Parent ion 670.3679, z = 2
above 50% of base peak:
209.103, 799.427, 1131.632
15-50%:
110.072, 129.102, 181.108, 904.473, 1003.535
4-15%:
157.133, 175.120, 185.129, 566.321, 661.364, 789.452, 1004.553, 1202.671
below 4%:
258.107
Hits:
1. HAKVDLSTLAER, probability 0.99
Theoretical neutral mass: 1338.7256 Da
Error: -3.2 ppm
Explained intensity: 78%
Backbone bonds with an ion: 6 of 11
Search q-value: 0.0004
From protein: UPF0250 protein PP_4802 (PP_4802, Q88DM3)
Taxon: Pseudomonas putida
Precursor neutral mass: 1338.721 Da
Fragment ions: H immonium = 110.072, internal-LA-CO = 157.133, y1 = 175.120, a2 = 181.108, internal-LA = 185.129, b2 = 209.103, y10 2+ = 566.321, p-H2O 2+ = 661.364, y7 = 789.452, y8 = 904.473, y9 = 1003.535, y10 = 1131.632, y11 = 1202.671

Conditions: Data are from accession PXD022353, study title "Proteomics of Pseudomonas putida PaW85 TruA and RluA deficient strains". The sample analysed here came from Pseudomonas putida KT2440. Sample details: strain: PaW85 (KT2440 isogenic); material: whole cells; genotype: truA deletion; medium: M9 glucose + casamino acids; time: mid-log phase. Protein cleavage by trypsin. Spectra from LTQ Orbitrap XL.